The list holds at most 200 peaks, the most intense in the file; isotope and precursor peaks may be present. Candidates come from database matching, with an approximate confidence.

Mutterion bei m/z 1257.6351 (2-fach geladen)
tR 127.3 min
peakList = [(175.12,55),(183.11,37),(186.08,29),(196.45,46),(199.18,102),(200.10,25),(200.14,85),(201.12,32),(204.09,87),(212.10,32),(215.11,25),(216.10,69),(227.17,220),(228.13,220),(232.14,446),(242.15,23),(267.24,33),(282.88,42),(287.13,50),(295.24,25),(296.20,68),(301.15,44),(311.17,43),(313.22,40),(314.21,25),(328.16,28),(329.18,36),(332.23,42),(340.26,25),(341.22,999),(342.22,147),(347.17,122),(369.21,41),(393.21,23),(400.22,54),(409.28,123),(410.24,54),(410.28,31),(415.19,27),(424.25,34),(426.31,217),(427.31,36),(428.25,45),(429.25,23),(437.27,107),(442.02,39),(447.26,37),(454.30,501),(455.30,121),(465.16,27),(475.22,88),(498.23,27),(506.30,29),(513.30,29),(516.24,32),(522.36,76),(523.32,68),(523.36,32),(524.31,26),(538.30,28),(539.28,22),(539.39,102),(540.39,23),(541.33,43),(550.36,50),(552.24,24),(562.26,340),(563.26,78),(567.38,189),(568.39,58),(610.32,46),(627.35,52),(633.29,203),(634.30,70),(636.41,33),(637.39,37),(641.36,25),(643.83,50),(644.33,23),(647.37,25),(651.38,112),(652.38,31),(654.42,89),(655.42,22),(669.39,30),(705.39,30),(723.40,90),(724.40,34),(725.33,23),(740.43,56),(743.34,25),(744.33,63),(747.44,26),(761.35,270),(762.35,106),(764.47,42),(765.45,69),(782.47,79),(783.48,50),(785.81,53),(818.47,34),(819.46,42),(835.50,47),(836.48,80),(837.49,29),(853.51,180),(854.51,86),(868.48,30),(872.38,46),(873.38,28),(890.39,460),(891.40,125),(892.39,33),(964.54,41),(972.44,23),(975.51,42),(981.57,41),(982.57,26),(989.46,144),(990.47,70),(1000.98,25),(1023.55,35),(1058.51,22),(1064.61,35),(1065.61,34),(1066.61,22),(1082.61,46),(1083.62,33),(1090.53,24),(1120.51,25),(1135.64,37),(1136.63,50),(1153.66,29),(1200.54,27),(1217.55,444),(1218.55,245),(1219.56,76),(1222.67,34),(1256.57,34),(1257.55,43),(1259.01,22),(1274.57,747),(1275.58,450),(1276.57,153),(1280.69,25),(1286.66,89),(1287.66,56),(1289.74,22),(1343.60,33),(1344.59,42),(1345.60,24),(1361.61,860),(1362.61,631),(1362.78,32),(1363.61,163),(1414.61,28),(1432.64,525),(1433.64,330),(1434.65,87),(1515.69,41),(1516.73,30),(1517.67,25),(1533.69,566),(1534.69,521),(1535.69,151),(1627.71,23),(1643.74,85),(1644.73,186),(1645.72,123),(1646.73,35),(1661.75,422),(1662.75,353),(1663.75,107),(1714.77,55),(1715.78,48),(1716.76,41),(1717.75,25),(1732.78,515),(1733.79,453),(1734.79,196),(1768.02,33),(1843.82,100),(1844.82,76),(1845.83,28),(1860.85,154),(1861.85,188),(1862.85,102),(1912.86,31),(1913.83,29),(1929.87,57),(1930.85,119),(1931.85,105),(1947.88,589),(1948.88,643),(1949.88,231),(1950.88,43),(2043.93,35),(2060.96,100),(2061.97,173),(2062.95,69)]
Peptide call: LLNLLSQAQTASGPMVEQASQDGR (0.99)
Modified residues: none
Molecular formula: C104H176N32O38S
Share of listed intensity explained: 87%
Bond coverage: 22 of 23
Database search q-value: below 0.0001
Protein's organism: Sparus aurata
Measured neutral mass: 2513.256 Da
Order taken from the database: none
Explained peaks:
- 175.12: y1
- 183.11: internal LS-H2O
- 199.18: a2
- 200.10: internal QA
- 200.14: internal LN-CO
- 201.12: internal LS
- 215.11: y2-NH3
- 216.10: internal SQ
- 227.17: b2
- 228.13: internal LN
- 232.14: y2
- 287.13: internal SQA
- 296.20: internal LLS-H2O
- 301.15: internal AQT
- 311.17: internal LSQ-H2O
- 313.22: a3
- 314.21: internal LLS
- 328.16: internal QAQ
- 329.18: internal LSQ
- 341.22: b3
- 342.22: b3 isotope
- 347.17: y3
- 400.22: internal LSQA
- 415.19: internal SQAQ
- 426.31: a4
- 427.31: a4 isotope
- 428.25: internal NLLS
- 429.25: internal NLLS isotope
- 437.27: b4-NH3
- 454.30: b4
- 455.30: b4 isotope
- 475.22: y4
- 539.39: a5
- 540.39: a5 isotope
- 550.36: b5-NH3
- 562.26: y5
- 563.26: y5 isotope
- 567.38: b5
- 568.39: b5 isotope
- 633.29: y6
- 634.30: y6 isotope
- 636.41: b6-H2O
- 637.39: b6-NH3
- 654.42: b6
- 655.42: b6 isotope
- 743.34: y7-H2O
- 744.33: y7-NH3
- 761.35: y7
- 762.35: y7 isotope
- 764.47: b7-H2O
- 765.45: b7-NH3
- 782.47: b7
- 783.48: b7 isotope
- 835.50: b8-H2O
- 836.48: b8-NH3
- 837.49: b8-NH3 isotope
- 853.51: b8
- 854.51: b8 isotope
- 872.38: y8-H2O
- 890.39: y8
- 891.40: y8 isotope
- 892.39: y8 2nd isotope
- 964.54: b9-NH3
- 981.57: b9
- 982.57: b9 isotope
- 989.46: y9
- 990.47: y9 isotope
- 1064.61: b10-H2O
- 1065.61: b10-H2O isotope
- 1066.61: b10-H2O 2nd isotope
- 1082.61: b10
- 1083.62: b10 isotope
- 1120.51: y10
- 1135.64: b11-H2O
- 1136.63: b11-NH3
- 1153.66: b11
- 1200.54: y11-NH3
- 1217.55: y11
- 1218.55: y11 isotope
- 1219.56: y11 2nd isotope
- 1222.67: b12-H2O
- 1274.57: y12
- 1275.58: y12 isotope
- 1276.57: y12 2nd isotope
- 1343.60: y13-H2O
- 1344.59: y13-NH3
- 1345.60: y13-NH3 isotope
- 1361.61: y13
- 1362.61: y13 isotope
- 1363.61: y13 2nd isotope
- 1432.64: y14
- 1433.64: y14 isotope
- 1434.65: y14 2nd isotope
- 1515.69: y15-H2O
- 1533.69: y15
- 1534.69: y15 isotope
- 1535.69: y15 2nd isotope
- 1643.74: y16-H2O
- 1644.73: y16-NH3
- 1645.72: y16-NH3 isotope
- 1646.73: y16-NH3 2nd isotope
- 1661.75: y16
- 1662.75: y16 isotope
- 1663.75: y16 2nd isotope
- 1714.77: y17-H2O
- 1715.78: y17-H2O isotope
- 1732.78: y17
- 1733.79: y17 isotope
- 1734.79: y17 2nd isotope
- 1843.82: y18-NH3
- 1844.82: y18-NH3 isotope
- 1845.83: y18-NH3 2nd isotope
- 1860.85: y18
- 1861.85: y18 isotope
- 1862.85: y18 2nd isotope
- 1929.87: y19-H2O
- 1930.85: y19-NH3
- 1931.85: y19-NH3 isotope
- 1947.88: y19
- 1948.88: y19 isotope
- 1949.88: y19 2nd isotope
- 1950.88: y19 3rd isotope
- 2043.93: y20-NH3
- 2060.96: y20
- 2061.97: y20 isotope
- 2062.95: y20 2nd isotope

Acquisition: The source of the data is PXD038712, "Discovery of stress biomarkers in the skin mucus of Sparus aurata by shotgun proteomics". The sample analysed here came from Sparus aurata. Experimental condition: material: skin mucus; treatment: hypoxia. Digestion enzyme: trypsin. Mass spectrometer used: Q Exactive.